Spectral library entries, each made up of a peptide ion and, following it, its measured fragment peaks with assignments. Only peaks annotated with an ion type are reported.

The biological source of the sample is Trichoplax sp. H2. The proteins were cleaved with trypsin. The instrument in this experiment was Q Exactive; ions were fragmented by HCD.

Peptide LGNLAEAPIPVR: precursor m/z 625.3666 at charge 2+
87.056 416 imm(N)
102.055 121 imm(E)
171.112 168 b2
175.119 450 y1
257.160 63 a3
285.155 928 b3
354.214 59 y3-NH3
356.191 143 int GNLA
370.244 300 a4
371.240 379 y3
398.238 105 b4
469.276 60 b5
581.374 778 y5
652.417 497 y6
781.455 802 y7
852.492 999 y8
965.570 139 y9
Posterior probability: 99%

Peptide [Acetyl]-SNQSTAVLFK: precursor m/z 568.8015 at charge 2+
84.045 47 imm(Q-NH3)
84.081 475 imm(K-NH3)
86.097 389 imm(L/I)
87.056 113 imm(N)
101.071 21 imm(Q)
101.107 18 imm(K)
102.055 80 a1
120.080 141 imm(F)
129.102 999 y1-H2O
130.050 88 b1
130.086 189 y1-NH3
147.113 380 y1
226.082 134 b2-H2O
244.093 19 b2
276.170 17 y2-H2O
294.181 180 y2
331.195 16 y6-NH3^2+
355.123 17 b3-NH3
359.193 24 int STAV
372.150 23 b3
407.265 156 y3
506.334 20 y4
577.367 28 y5
678.415 83 y6
765.450 150 y7
Posterior probability: 99%

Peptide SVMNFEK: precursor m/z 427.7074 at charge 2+
60.045 39 a1
72.081 831 imm(V)
84.045 113 imm(E-H2O)
84.081 234 imm(K-NH3)
87.056 99 imm(N)
102.055 30 imm(E)
104.053 106 imm(M)
120.081 452 imm(F)
129.102 213 y1-H2O
130.086 25 y1-NH3
147.113 118 y1
159.113 999 a2
187.108 145 b2
423.224 35 y3
537.268 29 y4
668.306 42 y5
Posterior probability: 95%

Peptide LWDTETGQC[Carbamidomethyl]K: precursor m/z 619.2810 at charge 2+
86.097 999 imm(L/I)
101.072 91 imm(Q)
102.055 41 imm(E)
129.102 453 y1-H2O
130.086 65 y1-NH3
147.113 206 y1
159.091 289 imm(W)
272.176 568 a2
300.169 343 b2
307.142 84 y2
415.197 94 b3
492.221 98 y4
593.270 96 y5
722.319 56 y6
823.351 336 y7
920.381 74 y8-H2O
938.389 590 y8
Posterior probability: 99%

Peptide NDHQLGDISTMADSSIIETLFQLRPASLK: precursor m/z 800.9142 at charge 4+
233.094 92 int TM
243.132 89 int IE
266.123 90 int HQ
318.110 134 int MAD
349.123 99 b3-H2O
367.134 130 b3
390.665 196 b7^2+
433.210 359 int ISTM
447.209 236 b8^2+
481.717 125 b9-H2O^2+
490.723 110 b9^2+
495.192 268 b4
515.317 421 y5
530.317 107 y9^2+
532.242 318 b10-H2O^2+
608.278 359 b5
637.382 215 y11^2+
665.297 120 b6
671.416 245 y6
701.903 345 y12^2+
758.446 745 y13^2+
763.293 131 b7-NH3
780.324 999 b7
784.500 200 y7
814.986 320 y14^2+
858.508 280 y15^2+
859.004 323 y15^2+ isotope
865.414 97 a8
893.402 604 b8
902.020 463 y16^2+
912.566 209 y8
959.529 585 y17^2+
962.429 272 b9-H2O
980.440 148 b9
986.044 97 y18-H2O^2+
995.051 906 y18^2+
1059.625 583 y9
1063.475 290 b10-H2O
1081.490 115 b10
1111.091 97 y20^2+
1111.591 179 y20^2+ isotope
1172.716 162 y10
1256.722 96 y11-NH3
1273.762 299 y11
1402.799 349 y12
1515.887 260 y13
Posterior probability: 99%

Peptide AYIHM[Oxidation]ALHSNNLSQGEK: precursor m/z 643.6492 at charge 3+
136.076 755 imm(Y)
147.113 292 y1
207.113 999 a2
223.156 51 int IH-CO
234.123 86 b4-H2O^2+
235.107 688 b2
251.149 251 int IH
258.145 58 y2-H2O
285.101 49 int HM[Oxidation]
333.175 241 y3
457.251 43 a4
469.223 69 int IHM[Oxidation]A
485.250 61 b4
527.917 103 y14^3+
548.263 343 y5
557.271 64 y10^2+
565.616 103 y15^3+
622.314 196 prec-CH4SO^3+
632.293 109 b5
661.345 59 y6
682.320 97 b12-H2O^2+
690.844 71 y13-CH4SO^2+
703.317 52 b6
722.849 76 y13^2+
752.409 63 b7-CH4SO
759.370 308 y14-CH4SO^2+
775.393 66 y7
782.865 63 y14-NH3^2+
791.373 317 y14^2+
816.413 278 b7
889.438 176 y8
976.468 296 y9
1113.524 87 y10
Posterior probability: 99%